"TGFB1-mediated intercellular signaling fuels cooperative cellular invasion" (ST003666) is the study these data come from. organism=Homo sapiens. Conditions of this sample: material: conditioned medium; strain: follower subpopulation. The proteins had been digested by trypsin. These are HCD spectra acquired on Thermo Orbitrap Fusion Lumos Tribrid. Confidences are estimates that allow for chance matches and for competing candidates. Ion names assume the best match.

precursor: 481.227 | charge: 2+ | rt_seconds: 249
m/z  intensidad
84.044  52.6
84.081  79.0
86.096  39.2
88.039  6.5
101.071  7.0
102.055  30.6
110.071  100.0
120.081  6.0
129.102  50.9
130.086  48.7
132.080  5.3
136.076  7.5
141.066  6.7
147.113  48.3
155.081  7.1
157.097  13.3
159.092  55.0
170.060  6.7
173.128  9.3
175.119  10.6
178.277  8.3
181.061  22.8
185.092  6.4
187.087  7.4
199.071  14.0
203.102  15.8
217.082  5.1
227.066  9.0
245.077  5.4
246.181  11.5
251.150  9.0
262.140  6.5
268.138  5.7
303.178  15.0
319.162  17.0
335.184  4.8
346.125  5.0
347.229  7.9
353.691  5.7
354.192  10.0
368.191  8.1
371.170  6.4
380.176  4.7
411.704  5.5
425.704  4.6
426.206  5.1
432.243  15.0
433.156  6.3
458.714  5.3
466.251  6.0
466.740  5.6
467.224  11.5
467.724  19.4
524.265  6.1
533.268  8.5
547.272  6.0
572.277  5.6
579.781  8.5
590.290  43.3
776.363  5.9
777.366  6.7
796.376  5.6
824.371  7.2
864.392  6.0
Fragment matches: 147.113 (y1 +K); 262.140 (y2 +D); 319.162 (y3 +G); 432.243 (y4 +L); 547.272 (y5 +D); 777.366 (y7 +TE); 864.392 (y8 +S); 185.092 (b2 +PS); 129.102 (y1-H2O); 130.086 (y1-NH3); 380.176 (y7-H2O++); 157.097 (a2); 346.125 (internal-TED); 433.156 (internal-STED); 84.044 (imm. E-H2O); 84.081 (imm. K-NH3); 86.096 (imm. L/I); 88.039 (imm. D); 102.055 (imm. E)
Call: PSTEDLGDK (very strong)
Modifications: none | Formula: C39H64N10O18 | Backbone bonds with an ion: 7 of 8 | Protein match: Small ubiquitin-related modifier 1 (SUMO1, P63165) | Protein's organism: Homo sapiens | Measured neutral mass: 960.439 Da | Order taken from the database: T3-E4